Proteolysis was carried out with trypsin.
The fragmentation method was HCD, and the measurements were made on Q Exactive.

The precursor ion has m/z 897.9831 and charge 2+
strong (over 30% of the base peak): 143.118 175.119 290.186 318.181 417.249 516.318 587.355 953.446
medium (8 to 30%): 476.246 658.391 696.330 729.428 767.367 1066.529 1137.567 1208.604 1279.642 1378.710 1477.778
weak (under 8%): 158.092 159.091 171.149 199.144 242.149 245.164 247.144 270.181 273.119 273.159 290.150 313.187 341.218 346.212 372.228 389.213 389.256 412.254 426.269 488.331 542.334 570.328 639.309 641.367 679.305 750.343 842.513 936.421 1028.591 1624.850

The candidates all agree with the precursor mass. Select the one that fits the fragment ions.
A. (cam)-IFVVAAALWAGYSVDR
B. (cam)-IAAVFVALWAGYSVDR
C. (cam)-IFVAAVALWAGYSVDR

A
Totals of matched b and y ions: 22 for A, 18 for B and 19 for C.

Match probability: 90%
Interpreted peaks:
143.12 → a1
158.09 → y1-NH3
159.09 → imm. W
171.15 → internal-VV-CO
175.12 → y1
199.14 → internal-VV
242.15 → internal-VAA
247.14 → internal-FV
270.18 → internal-VVA
273.12 → y2-NH3
290.19 → a2
313.19 → internal-VAAA
318.18 → b2
341.22 → internal-VVAA
346.21 → internal-FVV
389.21 → y3
389.26 → a3
417.25 → b3
476.25 → y4
516.32 → b4
587.36 → b5
639.31 → y5
658.39 → b6
679.31 → y6-NH3
696.33 → y6
729.43 → b7
750.34 → y7-NH3
767.37 → y7
842.51 → b8
936.42 → y8-NH3
953.45 → y8
1028.59 → b9
1066.53 → y9
1137.57 → y10
1208.60 → y11
1279.64 → y12
1378.71 → y13
1477.78 → y14
1624.85 → y15